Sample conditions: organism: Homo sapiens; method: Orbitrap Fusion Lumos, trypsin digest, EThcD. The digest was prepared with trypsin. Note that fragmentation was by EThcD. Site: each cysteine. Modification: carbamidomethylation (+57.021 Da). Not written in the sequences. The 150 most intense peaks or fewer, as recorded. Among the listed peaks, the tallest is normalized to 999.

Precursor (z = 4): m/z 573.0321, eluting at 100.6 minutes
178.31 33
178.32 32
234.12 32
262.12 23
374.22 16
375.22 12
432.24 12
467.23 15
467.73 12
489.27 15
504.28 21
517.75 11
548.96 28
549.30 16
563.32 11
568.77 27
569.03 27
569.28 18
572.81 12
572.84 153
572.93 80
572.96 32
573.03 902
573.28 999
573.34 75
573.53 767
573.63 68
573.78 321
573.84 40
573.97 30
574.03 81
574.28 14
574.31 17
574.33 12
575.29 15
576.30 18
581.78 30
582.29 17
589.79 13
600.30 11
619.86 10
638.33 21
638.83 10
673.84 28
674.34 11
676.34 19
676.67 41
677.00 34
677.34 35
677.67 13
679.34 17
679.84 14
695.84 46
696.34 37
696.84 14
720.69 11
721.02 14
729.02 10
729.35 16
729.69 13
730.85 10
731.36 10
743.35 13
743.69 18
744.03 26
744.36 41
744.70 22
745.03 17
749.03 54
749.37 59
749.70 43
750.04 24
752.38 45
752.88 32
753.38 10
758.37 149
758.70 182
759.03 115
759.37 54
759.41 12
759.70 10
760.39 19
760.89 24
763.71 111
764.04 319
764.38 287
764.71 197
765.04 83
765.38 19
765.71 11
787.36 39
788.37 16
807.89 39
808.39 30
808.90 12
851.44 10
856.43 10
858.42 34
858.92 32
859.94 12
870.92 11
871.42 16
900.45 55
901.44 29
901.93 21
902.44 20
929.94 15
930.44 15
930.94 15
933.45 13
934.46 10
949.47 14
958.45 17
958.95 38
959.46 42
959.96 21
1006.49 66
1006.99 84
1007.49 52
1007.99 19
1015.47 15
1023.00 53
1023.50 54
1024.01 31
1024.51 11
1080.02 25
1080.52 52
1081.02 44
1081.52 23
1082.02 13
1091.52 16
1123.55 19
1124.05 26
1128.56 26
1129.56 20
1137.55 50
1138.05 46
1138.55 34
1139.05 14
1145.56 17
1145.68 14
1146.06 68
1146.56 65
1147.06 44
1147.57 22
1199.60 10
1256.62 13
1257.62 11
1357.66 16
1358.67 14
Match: NFNWAHLDIAGTAWTSGGKDK
ID confidence: 99%
PTMs: none | Elemental formula: C103H149N29O31 | Monoisotopic mass: 2288.0974 Da | Cleavages seen: 16 of 20 | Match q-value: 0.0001 | Neutral mass: 2288.099 Da | Stretches of unproven order: N3-W4, A5-H6, A13-W14
Explained peaks: y(5)+ at 504.28, y(9)+ at 949.47, y(12)++ at 589.79, z(3)+ at 374.22, z(6)+ at 575.29, z(7)+ at 676.34, z(9)+ at 933.45, z(9)++ at 467.23, z(10)++ at 517.75, z(11)+ at 1091.52, z(12)++ at 581.78, z(13)++ at 638.33, z(14)++ at 695.84, z(17)++ at 856.43, z(19)++ at 1006.49, z(20)++ at 1080.02, b(2)+ at 262.12, c(6)+ at 787.36, c(7)+ at 900.45, c(8)+ at 1015.47, c(10)+ at 1199.60, c(10)++ at 600.30, c(11)+ at 1256.62, c(12)+ at 1357.66, c(12)++ at 679.34, c(14)++ at 807.89, c(15)++ at 858.42, c(16)++ at 901.93, c(18)++ at 958.95, c(19)++ at 1023.00, c(20)++ at 1080.52, z(3)+H+ at 375.22, z(4)+H+ at 432.24, z(5)+H+ at 489.27, z(6)+H+ at 576.30, z(9)+H+ at 934.46, a(2)+ at 234.12, precursor-NH3++++ at 568.77, precursor++++ at 573.03, precursor+++ at 763.71, z(9)++ isotope at 467.73, precursor-NH3++++ isotope at 569.03, precursor-NH3++++ 2nd isotope at 569.28, precursor++++ isotope at 573.28, precursor++++ 2nd isotope at 573.53, precursor++++ 3rd isotope at 573.78, z(12)++ isotope at 582.29, z(13)++ isotope at 638.83, c(12)++ isotope at 679.84, z(14)++ isotope at 696.34, z(14)++ 2nd isotope at 696.84, c(6)+ isotope at 788.37, c(14)++ isotope at 808.39, c(14)++ 2nd isotope at 808.90, c(15)++ isotope at 858.92, c(7)+ isotope at 901.44, c(16)++ isotope at 902.44, c(18)++ isotope at 959.46, c(18)++ 2nd isotope at 959.96, z(19)++ isotope at 1006.99, z(19)++ 2nd isotope at 1007.49, z(19)++ 3rd isotope at 1007.99, c(19)++ isotope at 1023.50, c(19)++ 2nd isotope at 1024.01, c(19)++ 3rd isotope at 1024.51, c(20)++ isotope at 1081.02, c(20)++ 2nd isotope at 1081.52, c(20)++ 3rd isotope at 1082.02, c(11)+ isotope at 1257.62, c(12)+ isotope at 1358.67